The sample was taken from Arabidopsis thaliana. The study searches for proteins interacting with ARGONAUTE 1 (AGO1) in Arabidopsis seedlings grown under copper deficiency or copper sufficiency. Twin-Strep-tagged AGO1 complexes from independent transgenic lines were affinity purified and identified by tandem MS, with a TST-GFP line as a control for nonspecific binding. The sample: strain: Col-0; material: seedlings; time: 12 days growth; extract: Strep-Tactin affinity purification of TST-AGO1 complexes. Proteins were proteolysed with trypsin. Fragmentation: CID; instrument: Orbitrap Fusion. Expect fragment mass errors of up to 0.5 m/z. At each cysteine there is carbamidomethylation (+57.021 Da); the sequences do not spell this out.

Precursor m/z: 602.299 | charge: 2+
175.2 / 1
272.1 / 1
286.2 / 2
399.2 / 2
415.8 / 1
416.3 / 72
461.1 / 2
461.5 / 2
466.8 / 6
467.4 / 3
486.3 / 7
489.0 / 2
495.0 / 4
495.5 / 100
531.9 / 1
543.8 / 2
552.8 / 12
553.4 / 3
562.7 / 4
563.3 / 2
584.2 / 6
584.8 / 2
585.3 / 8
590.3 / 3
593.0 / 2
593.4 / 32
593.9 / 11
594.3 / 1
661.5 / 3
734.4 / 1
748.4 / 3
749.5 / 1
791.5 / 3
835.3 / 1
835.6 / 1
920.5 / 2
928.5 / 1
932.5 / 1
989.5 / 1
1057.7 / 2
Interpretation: VDGPSSAEGKEK - confident
PTMs: none
Monoisotopic mass: 1202.5779 Da
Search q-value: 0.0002
Explained peaks: y10++ 495.5; p-H2O++ 593.4; y11++ 552.8; y10-H2O++ 486.3; y9++ 466.8; y6 661.5; y7 748.4; y5 590.3; y7 iso1 749.5